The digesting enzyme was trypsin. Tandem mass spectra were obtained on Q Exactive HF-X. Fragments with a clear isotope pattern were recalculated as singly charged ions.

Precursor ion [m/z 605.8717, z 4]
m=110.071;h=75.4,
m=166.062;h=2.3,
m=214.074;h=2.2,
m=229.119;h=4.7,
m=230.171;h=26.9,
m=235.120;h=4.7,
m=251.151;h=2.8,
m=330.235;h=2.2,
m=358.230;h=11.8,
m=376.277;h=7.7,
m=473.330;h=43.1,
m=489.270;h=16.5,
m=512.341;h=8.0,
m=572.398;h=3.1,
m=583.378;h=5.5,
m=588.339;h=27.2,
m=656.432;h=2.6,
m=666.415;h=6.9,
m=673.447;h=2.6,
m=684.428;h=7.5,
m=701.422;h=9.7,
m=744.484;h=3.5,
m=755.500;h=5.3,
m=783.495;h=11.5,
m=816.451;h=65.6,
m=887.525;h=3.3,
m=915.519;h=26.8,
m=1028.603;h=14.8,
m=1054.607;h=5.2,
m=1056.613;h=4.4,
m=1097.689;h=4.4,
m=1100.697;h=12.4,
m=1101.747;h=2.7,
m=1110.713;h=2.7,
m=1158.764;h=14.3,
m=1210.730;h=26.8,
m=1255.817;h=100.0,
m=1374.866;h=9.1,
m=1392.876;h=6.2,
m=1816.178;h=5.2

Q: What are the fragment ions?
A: y1 at 376.277, y2 at 473.330, y3 at 572.398, y4 at 673.447, y5 at 744.484, y6 at 1101.747, y7 at 1158.764, y8 at 1255.817, y9 at 1392.876, b1 at 358.230, b2 at 489.270, b3 at 588.339, b4 at 701.422, b5 at 816.451, b6 at 915.519, b7 at 1028.603, y9-H2O at 1374.866, a1 at 330.235, a6 at 887.525, internal-ID at 229.119, internal-HP at 235.120, internal-LH at 251.151, internal-PGK[+229.1629] at 512.341, internal-PGK[+229.1629]A at 583.378, internal-PGK[+229.1629]AT at 684.428, internal-PGK[+229.1629]ATV at 783.495, H immonium at 110.071, whole tag at 230.171

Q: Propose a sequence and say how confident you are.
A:
- [+229.1629]-QMVIDVLHPGK[+229.1629]ATVPK[+229.1629], probability 0.99

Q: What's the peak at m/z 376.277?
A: At m/z 376.277: y1, corresponding to the last residue (K), charge 1+.

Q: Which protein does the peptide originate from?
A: Small ribosomal subunit protein eS24 (RPS24, P62847), residues 22 to 37.

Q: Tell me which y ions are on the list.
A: y1, y2, y3, y4, y5, y6, y7, y8 and y9.